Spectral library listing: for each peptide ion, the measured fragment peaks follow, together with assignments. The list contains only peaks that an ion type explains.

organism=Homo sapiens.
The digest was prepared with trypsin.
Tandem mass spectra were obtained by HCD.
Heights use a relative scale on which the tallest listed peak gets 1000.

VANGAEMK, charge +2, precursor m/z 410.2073
- 102.056/164 = immonium E
- 104.054/46 = immonium M
- 129.103/197 = y1-H2O
- 130.087/124 = y1-NH3
- 143.119/992 = a2
- 147.114/281 = y1
- 171.114/507 = b2
- 172.073/75 = internal-NG
- 186.089/45 = internal-AN
- 201.088/111 = internal-AE
- 243.110/168 = internal-ANG
- 258.110/80 = internal-GAE
- 260.144/49 = y2-H2O
- 278.155/387 = y2
- 314.148/25 = internal-ANGA
- 372.153/217 = internal-NGAE
- 389.187/156 = y3-H2O
- 407.199/113 = y3
- 478.236/105 = y4
- 535.257/375 = y5
- 632.274/178 = y6-NH3
- 649.301/947 = y6
- 702.333/25 = y7-H2O
- 703.314/129 = y7-NH3
- 720.338/1000 = y7
Chance of being right: 99%

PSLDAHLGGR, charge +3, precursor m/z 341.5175
- 110.072/548 = immonium H
- 157.097/140 = a2
- 158.092/41 = y1-NH3
- 173.128/661 = internal-SL-CO
- 175.119/181 = y1
- 181.108/51 = internal-AH-CO
- 183.113/43 = internal-SL-H2O
- 185.092/101 = b2
- 201.124/201 = internal-SL
- 209.104/201 = internal-AH
- 223.155/31 = internal-HL-CO
- 229.118/47 = internal-LD
- 251.150/96 = internal-HL
- 270.156/337 = y5^2+
- 272.136/31 = y3-NH3
- 280.165/32 = b3-H2O
- 289.162/701 = y3
- 305.674/283 = y6^2+
- 311.152/38 = b6^2+
- 316.149/184 = internal-SLD
- 322.187/34 = internal-AHL
- 324.129/41 = internal-DAH
- 363.189/219 = y7^2+
- 385.218/91 = y4-NH3
- 402.245/1000 = y4
- 413.203/135 = b4
- 419.730/153 = y8^2+
- 437.211/34 = internal-LDAH
- 463.246/311 = y9^2+
- 466.229/243 = b5-H2O
- 539.304/310 = y5
- 610.341/228 = y6
- 725.368/513 = y7
Chance of being right: 99%

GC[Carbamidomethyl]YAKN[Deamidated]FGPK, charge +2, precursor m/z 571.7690
- 120.081/206 = immonium F
- 129.102/683 = y1-H2O
- 130.086/215 = y1-NH3
- 133.043/125 = immonium C(cam)
- 136.076/786 = immonium Y
- 147.113/348 = y1
- 155.082/122 = internal-GP
- 190.065/265 = a2
- 200.140/129 = internal-AK
- 218.060/1000 = b2
- 226.156/216 = y2-H2O
- 244.166/637 = y2
- 301.187/494 = y3
- 381.123/249 = b3
- 448.256/761 = y4
- 452.162/80 = b4
- 463.244/135 = y8^2+
- 463.744/136 = y8^2+ isotope
- 478.232/82 = internal-YAKN[Deamidated]
- 543.259/182 = y9^2+
- 563.282/425 = y5
- 691.379/491 = y6
- 695.289/73 = b6
- 762.416/848 = y7
- 925.479/621 = y8
Chance of being right: 99%

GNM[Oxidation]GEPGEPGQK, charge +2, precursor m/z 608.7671
- 129.102/57 = y1-H2O
- 147.113/36 = y1
- 155.045/42 = b2-NH3
- 172.071/115 = b2
- 205.064/137 = internal-M[Oxidation]G
- 257.162/36 = y2-H2O
- 258.144/37 = y2-NH3
- 283.140/205 = internal-PGQ
- 284.125/139 = internal-GEP
- 302.081/139 = b3-NH3
- 319.107/59 = b3
- 332.195/86 = y3
- 334.106/106 = internal-M[Oxidation]GE
- 356.689/48 = y7^2+
- 359.101/95 = b4-NH3
- 376.129/35 = b4
- 412.219/71 = y4-NH3
- 429.245/995 = y4
- 441.172/97 = b5-CH4SO
- 540.285/42 = y5-H2O
- 558.290/35 = y5
- 566.260/57 = internal-PGEPGQ
- 615.309/95 = y6
- 694.360/37 = y7-H2O
- 712.361/1000 = y7
- 898.424/125 = y9
Chance of being right: 99%

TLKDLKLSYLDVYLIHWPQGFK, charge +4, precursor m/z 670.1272
- 110.072/345 = immonium H
- 120.082/292 = immonium F
- 129.103/713 = y1-H2O
- 130.087/70 = y1-NH3
- 136.077/476 = immonium Y
- 147.114/138 = y1
- 159.092/124 = immonium W
- 187.145/1000 = a2
- 201.124/66 = internal-LS
- 215.140/169 = b2
- 223.109/154 = internal-SY-CO
- 226.120/90 = internal-PQ
- 242.187/73 = internal-LK
- 251.104/101 = internal-SY
- 277.156/111 = y2-NH3
- 324.147/134 = internal-HW
- 351.204/135 = y3
- 357.215/104 = internal-LKD
- 378.168/115 = internal-DVY
- 392.184/75 = internal-YLD
- 397.762/86 = b7-H2O^2+
- 406.766/74 = b7^2+
- 450.232/318 = y7^2+
- 458.263/181 = b4
- 485.311/103 = internal-KDLK
- 491.253/110 = internal-YLDV
- 571.347/137 = b5
- 576.317/781 = y5
- 588.363/79 = b10^2+
- 639.370/69 = b16^3+
- 644.849/156 = y10^2+
- 645.866/144 = b11^2+
- 694.382/140 = y11^2+
- 699.448/77 = b6
- 751.897/234 = y12^2+
- 762.397/432 = y6
- 776.940/105 = b13^2+
- 779.087/68 = y19^3+
- 808.439/161 = y13^2+
- 808.941/186 = y13^2+ isotope
- 821.793/238 = y20^3+
- 833.480/78 = b14^2+
- 889.977/114 = y14^2+
- 890.474/153 = y14^2+ isotope
- 899.453/398 = y7
- 933.491/212 = y15^2+
- 990.031/118 = y16^2+
- 1012.539/165 = y8
- 1125.619/119 = y9
- 1288.689/99 = y10
Chance of being right: 99%

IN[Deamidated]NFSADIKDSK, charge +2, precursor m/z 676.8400
- 120.081/305 = immonium F
- 129.102/1000 = y1-H2O
- 130.086/140 = y1-NH3
- 147.113/175 = y1
- 201.123/53 = a2
- 216.135/43 = y2-H2O
- 229.118/52 = b2
- 234.144/232 = y2
- 274.103/54 = internal-SAD
- 343.160/40 = b3
- 349.172/48 = y3
- 421.174/31 = internal-FSAD
- 459.259/33 = y4-H2O
- 477.266/141 = y4
- 590.349/151 = y5
- 705.380/37 = y6
- 863.452/168 = y8
- 1010.509/115 = y9
Chance of being right: 98%